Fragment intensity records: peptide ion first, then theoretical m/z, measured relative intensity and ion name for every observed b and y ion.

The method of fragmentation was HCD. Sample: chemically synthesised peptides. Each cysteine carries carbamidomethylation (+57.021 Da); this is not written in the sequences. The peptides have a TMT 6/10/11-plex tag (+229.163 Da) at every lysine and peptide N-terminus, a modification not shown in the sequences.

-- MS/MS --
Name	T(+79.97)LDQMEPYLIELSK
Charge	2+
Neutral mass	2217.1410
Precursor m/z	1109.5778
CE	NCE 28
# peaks
376.276[42] (y(1))
411.184[41] (b(1))
463.308[47] (y(2))
524.268[16] (b(2))
576.392[33] (y(3))
639.295[80] (b(3))
705.434[47] (y(4))
767.354[25] (b(4))
818.518[26] (y(5))
898.394[30] (b(5))
1027.437[71] (b(6))
1191.719[100] (y(8))
1320.761[34] (y(9))
1451.802[28] (y(10))
1579.860[58] (y(11))

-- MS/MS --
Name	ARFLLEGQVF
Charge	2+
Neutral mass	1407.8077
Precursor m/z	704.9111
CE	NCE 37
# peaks
166.086[12] (y(1))
265.155[8] (y(2))
301.207[1] (b(1))
415.776[6] (b(5)^2)
457.308[3] (b(2))
480.297[23] (b(6)^2)
508.808[19] (b(7)^2)
572.837[100] (b(8)^2)
604.377[2] (b(3))
622.372[13] (b(9)^2)
717.461[5] (b(4))
830.545[6] (b(5))
959.588[13] (b(6))
1016.609[23] (b(7))
1108.615[1] (y(9))
1144.668[30] (b(8))

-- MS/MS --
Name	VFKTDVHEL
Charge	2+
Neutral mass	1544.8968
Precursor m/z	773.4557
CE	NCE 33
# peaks
329.239[14] (b(1))
398.203[24] (y(3))
467.810[2] (b(4)^2)
476.307[5] (b(2))
497.272[14] (y(4))
525.323[100] (b(5)^2)
574.858[27] (b(6)^2)
609.340[2] (y(8)^2)
612.299[2] (y(5))
643.387[90] (b(7)^2)
707.908[88] (b(8)^2)
713.346[2] (y(6))
833.565[3] (b(3))
934.613[2] (b(4))
1049.640[35] (b(5))
1070.604[3] (y(7))
1148.708[13] (b(6))
1217.673[9] (y(8))

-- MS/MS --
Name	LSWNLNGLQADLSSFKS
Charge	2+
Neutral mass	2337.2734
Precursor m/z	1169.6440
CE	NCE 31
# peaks
343.254[62] (b(1))
430.286[48] (b(2))
463.308[40] (y(2))
610.376[33] (y(3))
616.366[38] (b(3))
697.408[35] (y(4))
730.409[71] (b(4))
784.440[43] (y(5))
843.493[59] (b(5))
897.524[100] (y(6))
957.536[43] (b(6))
1012.551[32] (y(7))
1014.557[27] (b(7))
1083.588[43] (y(8))
1117.123[100] (b(16)^2)
1127.641[44] (b(8))
1211.647[30] (y(9))
1255.700[25] (b(9))
1324.731[8] (y(10))
1326.737[13] (b(10))
1381.752[25] (y(11))
1441.764[30] (b(11))
1495.795[19] (y(12))

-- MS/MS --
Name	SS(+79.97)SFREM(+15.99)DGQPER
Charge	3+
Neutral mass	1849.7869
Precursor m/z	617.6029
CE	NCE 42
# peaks
175.119[91] (y(1))
201.111[2] (y(3)^2)
304.162[4] (y(2))
317.202[11] (b(1))
401.214[36] (y(3))
437.705[10] (b(5)^2)
484.201[3] (b(2))
502.226[2] (b(6)^2)
529.273[5] (y(4))
575.744[2] (b(7)^2)
586.294[100] (y(5))
661.768[2] (b(9)^2)
684.304[6] (y(11)^2)
701.321[20] (y(6))
718.301[4] (b(4))

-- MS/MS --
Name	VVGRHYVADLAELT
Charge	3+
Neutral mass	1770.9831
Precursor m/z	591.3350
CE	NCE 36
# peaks
120.066[12] (y(1))
233.150[8] (y(2))
329.239[3] (b(1))
389.748[1] (b(5)^2)
428.307[1] (b(2))
471.280[4] (b(6)^2)
520.814[5] (b(7)^2)
556.332[6] (b(8)^2)
613.846[100] (b(9)^2)
641.430[1] (b(4))
670.388[46] (b(10)^2)
705.906[60] (b(11)^2)
770.428[66] (b(12)^2)
826.970[2] (b(13)^2)
1226.684[1] (b(9))